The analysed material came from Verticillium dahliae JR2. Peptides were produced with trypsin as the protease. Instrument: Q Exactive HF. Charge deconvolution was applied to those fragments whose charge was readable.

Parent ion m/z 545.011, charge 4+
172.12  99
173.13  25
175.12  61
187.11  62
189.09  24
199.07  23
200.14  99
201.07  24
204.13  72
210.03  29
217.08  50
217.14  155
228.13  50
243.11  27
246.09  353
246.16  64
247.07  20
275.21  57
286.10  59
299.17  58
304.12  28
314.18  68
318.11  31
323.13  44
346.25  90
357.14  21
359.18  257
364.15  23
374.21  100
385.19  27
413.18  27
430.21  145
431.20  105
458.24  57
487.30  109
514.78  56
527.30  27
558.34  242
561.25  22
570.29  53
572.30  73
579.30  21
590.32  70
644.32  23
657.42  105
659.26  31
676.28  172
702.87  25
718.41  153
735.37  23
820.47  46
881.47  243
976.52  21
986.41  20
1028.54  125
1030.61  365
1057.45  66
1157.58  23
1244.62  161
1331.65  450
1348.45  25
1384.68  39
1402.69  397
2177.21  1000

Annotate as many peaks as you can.
y2+ (275.21), y3+ (346.25), y5+ (590.32), y6+ (718.41), y7+ (881.47), y8+ (1028.54), y8++ (514.78), y9+ (1157.58), y9++ (579.30), y10+ (1244.62), y11+ (1331.65), y12+ (1402.69), b2+ (246.09), b3+ (359.18), b4+ (430.21), b5+ (561.25), b6+ (676.28), y5-H2O+ (572.30), y9-H2O++ (570.29), y12-H2O+ (1384.68), b4-NH3+ (413.18), b6-NH3+ (659.26), int SE-CO (189.09), int SE-H2O (199.07), int AK (200.14), int SE (217.08), int NI (228.13), int MD (247.07), int SSE-H2O (286.10), int NIA (299.17), int SSE (304.12), int AMD (318.11), int SEF (364.15)

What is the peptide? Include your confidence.
MNIAMDVASSEFYKEDAKK [99%]